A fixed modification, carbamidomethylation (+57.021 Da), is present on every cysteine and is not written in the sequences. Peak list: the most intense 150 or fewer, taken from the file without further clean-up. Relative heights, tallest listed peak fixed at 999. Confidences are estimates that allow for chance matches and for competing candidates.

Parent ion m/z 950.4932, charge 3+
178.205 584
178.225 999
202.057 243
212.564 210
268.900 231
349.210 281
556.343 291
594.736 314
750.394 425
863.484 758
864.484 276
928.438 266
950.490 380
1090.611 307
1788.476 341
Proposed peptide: K[GG]ISIPVDISDSDMMLNIINSSITTK
ID confidence: 60%
Annotated peaks: 349.210 y3, 556.343 b4, 750.394 y7, 863.484 y8, 864.484 y8 M+1, 928.438 b16-H2O++, 950.490 parent+++, 1090.611 y10

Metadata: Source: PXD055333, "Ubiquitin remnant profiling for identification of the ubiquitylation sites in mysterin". Species sampled: Homo sapiens. The sample: strain: HEK293T; material: cells; genotype: mysterin RING finger and RZ finger mutant (H4014N/H4509A) overexpression; extract: K-ε-GG ubiquitin remnant peptide enrichment. Digestion: trypsin. The fragmentation method was HCD, and the measurements were made on Orbitrap Fusion Lumos.